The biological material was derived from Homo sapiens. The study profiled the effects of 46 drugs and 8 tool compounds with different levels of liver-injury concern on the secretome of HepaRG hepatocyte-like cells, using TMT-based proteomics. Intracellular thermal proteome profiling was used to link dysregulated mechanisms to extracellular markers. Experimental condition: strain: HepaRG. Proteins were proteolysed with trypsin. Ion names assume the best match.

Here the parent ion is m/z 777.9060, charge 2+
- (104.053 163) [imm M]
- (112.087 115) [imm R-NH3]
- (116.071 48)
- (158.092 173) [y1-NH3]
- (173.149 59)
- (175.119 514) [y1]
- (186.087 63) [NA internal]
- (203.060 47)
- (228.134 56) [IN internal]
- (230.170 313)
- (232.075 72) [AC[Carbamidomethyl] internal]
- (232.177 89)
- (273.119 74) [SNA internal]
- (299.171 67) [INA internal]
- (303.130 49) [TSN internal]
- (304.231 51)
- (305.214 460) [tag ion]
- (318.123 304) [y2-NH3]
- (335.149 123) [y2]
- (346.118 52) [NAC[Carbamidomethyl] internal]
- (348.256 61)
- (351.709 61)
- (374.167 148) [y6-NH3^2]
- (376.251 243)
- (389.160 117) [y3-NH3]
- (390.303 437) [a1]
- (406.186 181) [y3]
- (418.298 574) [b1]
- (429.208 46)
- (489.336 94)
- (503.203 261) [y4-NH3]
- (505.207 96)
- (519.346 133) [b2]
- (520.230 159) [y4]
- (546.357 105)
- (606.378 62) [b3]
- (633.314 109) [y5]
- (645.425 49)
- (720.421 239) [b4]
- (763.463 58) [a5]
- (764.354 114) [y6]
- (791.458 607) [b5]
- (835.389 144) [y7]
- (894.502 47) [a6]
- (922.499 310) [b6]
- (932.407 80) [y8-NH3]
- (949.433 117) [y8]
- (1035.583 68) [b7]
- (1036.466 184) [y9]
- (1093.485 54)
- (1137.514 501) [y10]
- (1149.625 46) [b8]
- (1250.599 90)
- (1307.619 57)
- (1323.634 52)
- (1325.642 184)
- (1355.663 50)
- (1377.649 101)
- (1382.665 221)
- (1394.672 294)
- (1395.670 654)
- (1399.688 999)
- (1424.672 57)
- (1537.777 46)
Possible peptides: {"[TMTpro]-ITSNAMINAC[Carbamidomethyl]R": "99%"}
Molecular formula: C57[13C]7H112N18[15N]2O20S2
Calculated monoisotopic mass: 1553.7979 Da
Precursor error: -0.3 ppm
Share of listed intensity explained: 62%
Bonds covered: 10 of 10
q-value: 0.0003
Residues the ladder does not order: none